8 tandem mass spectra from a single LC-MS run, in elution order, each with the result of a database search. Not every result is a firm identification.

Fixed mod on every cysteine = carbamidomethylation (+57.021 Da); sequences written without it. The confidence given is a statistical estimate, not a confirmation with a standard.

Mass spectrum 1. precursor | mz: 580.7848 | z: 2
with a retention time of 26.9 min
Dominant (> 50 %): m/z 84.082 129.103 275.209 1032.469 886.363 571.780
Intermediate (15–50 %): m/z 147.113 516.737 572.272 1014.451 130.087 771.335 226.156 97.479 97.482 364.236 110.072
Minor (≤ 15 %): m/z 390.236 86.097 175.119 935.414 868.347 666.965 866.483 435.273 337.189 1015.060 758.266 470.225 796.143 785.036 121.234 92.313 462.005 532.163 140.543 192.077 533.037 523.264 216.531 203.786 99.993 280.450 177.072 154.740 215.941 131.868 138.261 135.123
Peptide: KPEDWDDKK
Estimated confidence: secure
Competing matches: none
Residues whose order the peaks leave open: E3-D4, W5-D6
Interpreted peaks:
- 84.082: K-NH3 immonium
- 129.103: y1-H2O
- 275.209: y2
- 1032.469: y8
- 886.363: b7
- 571.780: p-H2O++
- 147.113: y1
- 516.737: y8++
- 572.272: p-NH3++
- 1014.451: b8
- 130.087: y1-NH3
- 771.335: b6
- 226.156: b2
- 390.236: y3
- 935.414: y7
- 868.347: b7-H2O
- 337.189: b3-H2O
- 758.266: int. PEDWDD
- 470.225: b4

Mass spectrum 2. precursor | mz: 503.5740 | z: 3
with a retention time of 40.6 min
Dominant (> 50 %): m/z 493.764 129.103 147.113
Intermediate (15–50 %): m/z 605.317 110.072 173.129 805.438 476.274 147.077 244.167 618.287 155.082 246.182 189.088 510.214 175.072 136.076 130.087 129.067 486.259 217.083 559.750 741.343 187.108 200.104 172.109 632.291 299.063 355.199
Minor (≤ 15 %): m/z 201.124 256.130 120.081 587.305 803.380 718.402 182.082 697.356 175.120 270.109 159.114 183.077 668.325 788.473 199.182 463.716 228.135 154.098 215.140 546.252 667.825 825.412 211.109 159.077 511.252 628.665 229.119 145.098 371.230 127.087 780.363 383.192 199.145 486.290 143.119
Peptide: unknown

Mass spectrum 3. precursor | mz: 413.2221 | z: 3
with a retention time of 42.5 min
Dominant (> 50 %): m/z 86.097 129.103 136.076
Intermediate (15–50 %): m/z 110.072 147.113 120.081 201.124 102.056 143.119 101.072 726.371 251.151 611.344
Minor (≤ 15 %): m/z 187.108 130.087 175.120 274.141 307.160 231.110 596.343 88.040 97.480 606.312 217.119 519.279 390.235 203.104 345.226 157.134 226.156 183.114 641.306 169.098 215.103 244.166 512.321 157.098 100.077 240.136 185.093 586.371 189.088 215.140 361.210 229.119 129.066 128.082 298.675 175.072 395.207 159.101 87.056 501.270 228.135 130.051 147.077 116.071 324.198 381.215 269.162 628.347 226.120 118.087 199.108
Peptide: unidentified

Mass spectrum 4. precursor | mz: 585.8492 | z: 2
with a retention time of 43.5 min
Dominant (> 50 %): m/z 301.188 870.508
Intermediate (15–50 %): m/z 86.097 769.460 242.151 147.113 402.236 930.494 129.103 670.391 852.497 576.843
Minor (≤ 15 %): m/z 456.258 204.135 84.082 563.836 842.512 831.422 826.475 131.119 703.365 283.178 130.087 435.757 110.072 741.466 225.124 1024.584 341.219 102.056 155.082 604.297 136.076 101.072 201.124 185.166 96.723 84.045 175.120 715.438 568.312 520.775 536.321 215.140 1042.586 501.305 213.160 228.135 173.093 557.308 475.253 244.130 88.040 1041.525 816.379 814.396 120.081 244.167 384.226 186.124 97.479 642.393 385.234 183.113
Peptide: KTATPAKATPGK
Estimated confidence: secure
Competing matches: none
Residues whose order the peaks leave open: T2-A3, P5-A8
Interpreted peaks:
- 301.188: b3
- 870.508: b9
- 769.460: b8
- 147.113: y1
- 402.236: b4
- 129.103: y1-H2O
- 852.497: b9-H2O
- 576.843: p-H2O++
- 204.135: y2
- 84.082: K-NH3 immonium
- 842.512: a9
- 283.178: b3-H2O
- 130.087: y1-NH3
- 435.757: b9++
- 741.466: a8
- 1024.584: b11
- 155.082: int. PG
- 1042.586: y11
- 173.093: int. TA
- 384.226: b4-H2O
- 186.124: y2-H2O
- 385.234: b8++

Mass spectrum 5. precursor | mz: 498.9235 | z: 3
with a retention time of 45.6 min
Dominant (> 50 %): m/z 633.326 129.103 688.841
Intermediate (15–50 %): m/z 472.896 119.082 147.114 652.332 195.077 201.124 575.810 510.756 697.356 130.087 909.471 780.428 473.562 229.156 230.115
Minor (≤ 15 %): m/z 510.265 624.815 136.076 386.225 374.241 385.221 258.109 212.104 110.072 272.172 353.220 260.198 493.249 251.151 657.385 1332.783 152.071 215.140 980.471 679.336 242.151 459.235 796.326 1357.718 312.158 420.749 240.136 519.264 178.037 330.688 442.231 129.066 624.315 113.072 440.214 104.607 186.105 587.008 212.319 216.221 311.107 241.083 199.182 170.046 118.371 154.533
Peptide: TQDLQEKYDNLK
Estimated confidence: secure
Competing matches: none
Residues whose order the peaks leave open: Y8-D9
Interpreted peaks:
- 633.326: y10++
- 129.103: y1-H2O
- 688.841: y11-NH3++
- 147.114: y1
- 652.332: y5
- 575.810: y9++
- 510.756: y8-NH3++
- 697.356: y11++
- 130.087: y1-NH3
- 909.471: y7
- 780.428: y6
- 230.115: b2
- 510.265: y8-H2O++
- 624.815: y10-NH3++
- 136.076: Y immonium
- 374.241: y3
- 258.109: int. QE
- 212.104: b2-H2O
- 260.198: y2
- 493.249: p-NH3+++
- 242.151: int. LQ
- 519.264: y8++
- 624.315: y10-H2O++
- 440.214: b4-H2O

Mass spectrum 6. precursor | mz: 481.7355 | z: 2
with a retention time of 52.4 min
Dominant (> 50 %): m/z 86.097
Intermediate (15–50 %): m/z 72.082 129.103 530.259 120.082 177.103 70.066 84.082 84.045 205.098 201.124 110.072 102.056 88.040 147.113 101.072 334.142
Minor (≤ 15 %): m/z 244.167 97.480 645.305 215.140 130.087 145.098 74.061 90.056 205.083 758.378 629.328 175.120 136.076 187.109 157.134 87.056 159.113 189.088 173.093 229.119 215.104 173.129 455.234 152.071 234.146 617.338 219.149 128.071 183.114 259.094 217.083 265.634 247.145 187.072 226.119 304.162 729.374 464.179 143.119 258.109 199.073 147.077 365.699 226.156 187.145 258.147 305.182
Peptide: GFEVPEER
Estimated confidence: secure
Competing matches: none
Residues whose order the peaks leave open: G1-F2
Interpreted peaks:
- 72.082: V immonium
- 530.259: b5
- 120.082: F immonium
- 177.103: a2
- 70.066: P immonium
- 84.045: E-H2O immonium
- 205.098: b2
- 102.056: E immonium
- 334.142: b3
- 758.378: y6
- 629.328: y5
- 175.120: y1
- 265.634: y4++
- 304.162: y2

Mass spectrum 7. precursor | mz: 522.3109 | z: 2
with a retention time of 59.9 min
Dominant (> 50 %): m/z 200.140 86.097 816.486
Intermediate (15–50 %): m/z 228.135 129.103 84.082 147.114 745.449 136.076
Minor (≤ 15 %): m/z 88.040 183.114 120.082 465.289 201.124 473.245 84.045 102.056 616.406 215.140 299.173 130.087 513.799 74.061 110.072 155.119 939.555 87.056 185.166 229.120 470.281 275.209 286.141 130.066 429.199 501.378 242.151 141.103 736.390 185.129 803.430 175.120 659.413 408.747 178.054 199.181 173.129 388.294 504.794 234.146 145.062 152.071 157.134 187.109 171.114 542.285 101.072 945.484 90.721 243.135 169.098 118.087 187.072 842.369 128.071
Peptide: NLAEDILKK
Estimated confidence: probable
Competing matches: NIAEDLIKK (outside chance)
Residues whose order the peaks leave open: none
Interpreted peaks, assuming the first:
- 200.140: a2
- 86.097: L/I immonium
- 816.486: y7
- 228.135: b2
- 129.103: y1-H2O
- 84.082: K-NH3 immonium
- 147.114: y1
- 745.449: y6
- 88.040: D immonium
- 465.289: y8++
- 201.124: int. DI-CO
- 84.045: E-H2O immonium
- 102.056: E immonium
- 616.406: y5
- 299.173: b3
- 130.087: y1-NH3
- 513.799: p-NH3++
- 87.056: a1
- 229.120: int. DI
- 275.209: y2
- 429.199: int. LAED
- 501.378: y4
- 185.129: int. LA
- 408.747: y7++
- 388.294: y3
- 157.134: int. LA-CO

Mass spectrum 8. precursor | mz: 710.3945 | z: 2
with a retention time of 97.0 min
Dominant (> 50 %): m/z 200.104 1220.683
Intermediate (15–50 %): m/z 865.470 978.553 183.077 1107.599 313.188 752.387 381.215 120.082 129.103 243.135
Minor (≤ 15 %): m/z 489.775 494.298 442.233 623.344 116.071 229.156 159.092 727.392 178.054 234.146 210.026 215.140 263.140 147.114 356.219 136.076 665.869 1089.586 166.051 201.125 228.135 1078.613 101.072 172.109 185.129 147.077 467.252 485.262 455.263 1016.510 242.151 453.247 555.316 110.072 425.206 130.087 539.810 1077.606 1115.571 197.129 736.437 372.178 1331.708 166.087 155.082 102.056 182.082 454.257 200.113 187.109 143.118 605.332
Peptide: AQLEILEELFSK
Estimated confidence: secure
Competing matches: none
Residues whose order the peaks leave open: A1-Q2
Interpreted peaks:
- 200.104: b2
- 1220.683: y10
- 865.470: y7
- 978.553: y8
- 183.077: b2-NH3
- 1107.599: y9
- 313.188: b3
- 752.387: y6
- 381.215: y3
- 120.082: F immonium
- 129.103: y1-H2O
- 243.135: int. LE
- 494.298: y4
- 442.233: b4
- 623.344: y5
- 234.146: y2
- 215.140: int. LE-CO
- 147.114: y1
- 356.219: int. LEI
- 665.869: y11-H2O++
- 1089.586: y9-H2O
- 101.072: Q immonium
- 172.109: a2
- 485.262: int. EILE
- 242.151: int. QL
- 555.316: b5
- 425.206: b4-NH3
- 130.087: y1-NH3
- 372.178: int. LEE
- 1331.708: y11-NH3
- 102.056: E immonium
- 605.332: y5-H2O

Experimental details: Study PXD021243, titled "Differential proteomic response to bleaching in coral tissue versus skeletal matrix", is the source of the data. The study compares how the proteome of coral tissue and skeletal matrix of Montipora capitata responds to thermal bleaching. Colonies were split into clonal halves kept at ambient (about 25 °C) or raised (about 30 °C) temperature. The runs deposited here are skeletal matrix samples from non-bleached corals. Conditions of this sample: organism: Montipora capitata; material: skeletal matrix; treatment: non-bleached. Proteolysis: trypsin. Fragmentation: HCD; instrument: Q Exactive.